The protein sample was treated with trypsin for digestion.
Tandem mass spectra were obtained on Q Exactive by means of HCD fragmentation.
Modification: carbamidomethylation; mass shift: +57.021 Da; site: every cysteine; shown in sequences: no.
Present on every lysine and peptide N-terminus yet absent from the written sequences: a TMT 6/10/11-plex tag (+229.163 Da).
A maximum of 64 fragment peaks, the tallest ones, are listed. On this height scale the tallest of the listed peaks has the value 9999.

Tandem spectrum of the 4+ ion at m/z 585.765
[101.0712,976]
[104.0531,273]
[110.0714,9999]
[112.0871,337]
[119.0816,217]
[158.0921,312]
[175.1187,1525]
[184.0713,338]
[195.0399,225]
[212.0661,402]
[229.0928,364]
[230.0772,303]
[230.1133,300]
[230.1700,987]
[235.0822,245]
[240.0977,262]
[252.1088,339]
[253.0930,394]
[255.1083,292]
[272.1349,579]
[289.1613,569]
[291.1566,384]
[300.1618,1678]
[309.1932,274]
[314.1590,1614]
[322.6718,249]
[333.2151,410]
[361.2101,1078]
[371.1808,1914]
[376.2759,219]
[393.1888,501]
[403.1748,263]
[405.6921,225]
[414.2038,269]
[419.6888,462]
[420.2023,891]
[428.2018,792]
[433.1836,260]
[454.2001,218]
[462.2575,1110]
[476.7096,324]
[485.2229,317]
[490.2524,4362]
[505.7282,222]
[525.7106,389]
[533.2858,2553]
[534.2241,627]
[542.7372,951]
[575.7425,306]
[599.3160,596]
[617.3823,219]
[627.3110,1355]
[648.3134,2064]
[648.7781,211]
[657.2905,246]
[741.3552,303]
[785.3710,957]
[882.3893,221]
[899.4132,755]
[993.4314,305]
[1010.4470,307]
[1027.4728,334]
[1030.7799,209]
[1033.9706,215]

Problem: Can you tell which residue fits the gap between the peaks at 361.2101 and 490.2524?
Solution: The residue matching the gap of 129.0423 is glutamate (E), residue mass 129.0426.

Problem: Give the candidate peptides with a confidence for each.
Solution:
* MEHNNNDTQQNHDLMNR (high, 99%)

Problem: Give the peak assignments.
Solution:
Imm-Q 101.0712
Imm-M 104.0531
Imm-H 110.0714
Imm-R-NH3 112.0871
y_1-NH3 158.0921
y_1 175.1187
internal-NN 229.0928
internal-ND 230.0772
internal-TQ 230.1133
intact tag 230.1700
internal-HN 252.1088
internal-HD 253.0930
y_2-NH3 272.1349
y_2 289.1613
b_3(2+) 314.1590
a_1 333.2151
b_1 361.2101
b_4(2+) 371.1808
y_6(2+) 393.1888
y_3-NH3 403.1748
b_5-NH3(2+) 419.6888
y_3 420.2023
b_5(2+) 428.2018
a_2 462.2575
b_6-NH3(2+) 476.7096
b_6(2+) 485.2229
b_2 490.2524
y_8-NH3(2+) 505.7282
y_4 533.2858
b_7-NH3(2+) 534.2241
b_7(2+) 542.7372
a_3 599.3160
b_3 627.3110
y_5 648.3134
b_9-NH3(2+) 648.7781
b_9(2+) 657.2905
b_4 741.3552
y_6 785.3710
y_7-NH3 882.3893
y_7 899.4132
y_8-NH3 1010.4470
y_8 1027.4728

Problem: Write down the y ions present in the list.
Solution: y1, y2, y3, y4, y5, y6, y7 and y8.

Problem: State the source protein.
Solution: Ashwin (Q922M7), residues 164 to 180.

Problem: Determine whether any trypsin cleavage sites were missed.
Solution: The peptide contains none.